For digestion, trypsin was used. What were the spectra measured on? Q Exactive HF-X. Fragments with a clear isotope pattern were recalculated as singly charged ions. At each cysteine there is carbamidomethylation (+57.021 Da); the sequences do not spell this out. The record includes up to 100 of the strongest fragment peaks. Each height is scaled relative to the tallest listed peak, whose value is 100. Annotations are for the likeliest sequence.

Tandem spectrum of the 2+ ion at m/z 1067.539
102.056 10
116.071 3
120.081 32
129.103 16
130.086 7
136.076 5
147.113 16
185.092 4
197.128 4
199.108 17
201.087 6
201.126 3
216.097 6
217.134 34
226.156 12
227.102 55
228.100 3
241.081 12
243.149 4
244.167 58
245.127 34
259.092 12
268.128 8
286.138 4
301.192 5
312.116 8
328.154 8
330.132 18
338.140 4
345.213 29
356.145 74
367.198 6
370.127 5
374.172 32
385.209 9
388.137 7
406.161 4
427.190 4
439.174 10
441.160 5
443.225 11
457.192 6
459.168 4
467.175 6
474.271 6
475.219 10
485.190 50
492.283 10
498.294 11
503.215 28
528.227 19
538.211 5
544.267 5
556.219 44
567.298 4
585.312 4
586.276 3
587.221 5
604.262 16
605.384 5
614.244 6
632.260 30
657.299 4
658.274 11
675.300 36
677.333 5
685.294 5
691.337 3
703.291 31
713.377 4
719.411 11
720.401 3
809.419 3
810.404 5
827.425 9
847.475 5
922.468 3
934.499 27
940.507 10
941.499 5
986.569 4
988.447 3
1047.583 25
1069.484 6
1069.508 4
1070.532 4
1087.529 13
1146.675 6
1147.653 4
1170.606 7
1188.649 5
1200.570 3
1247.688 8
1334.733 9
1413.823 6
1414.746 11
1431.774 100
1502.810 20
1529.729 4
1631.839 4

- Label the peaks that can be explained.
  y1 (147.113), y2 (244.167), y3 (345.213), y4 (492.283), y6 (719.411), y7 (847.475), y8 (934.499), y9 (1047.583), y11 (1247.688), y12 (1334.733), y13 (1431.774), y14 (1502.810), y15 (1631.839), b2 (245.127), b3 (374.172), b4 (503.215), b5 (632.260), b6 (703.291), b11 (1200.570), b14 (1529.729), y1-H2O (129.103), y1-NH3 (130.086), y2-H2O (226.156), y4-H2O (474.271), y13-NH3 (1414.746), b5-H2O (614.244), b6-H2O (685.294), b10-H2O (1069.484), a2 (217.134), a4 (475.219), a5 (604.262), a6 (675.300), internal PS (185.092), internal TP (199.108), internal EA (201.087), internal SQ (216.097), internal PE (227.102), internal EE-H2O (241.081), internal EE (259.092), internal PST-H2O (268.128), internal PST (286.138), internal EEA-H2O (312.116), internal EEA (330.132), internal PEE (356.145), internal EEE-H2O (370.127), internal PSTV (385.209), internal EEE (388.137), internal LSQN (443.225), internal PEEE (485.190), internal PSTVL (498.294), imm(E) (102.056), imm(F) (120.081)

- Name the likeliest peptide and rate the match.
  FPEEEAPSTVLSQNLFTPK, probability 0.99

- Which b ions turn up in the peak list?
  b2, b3, b4, b5, b6, b11 and b14.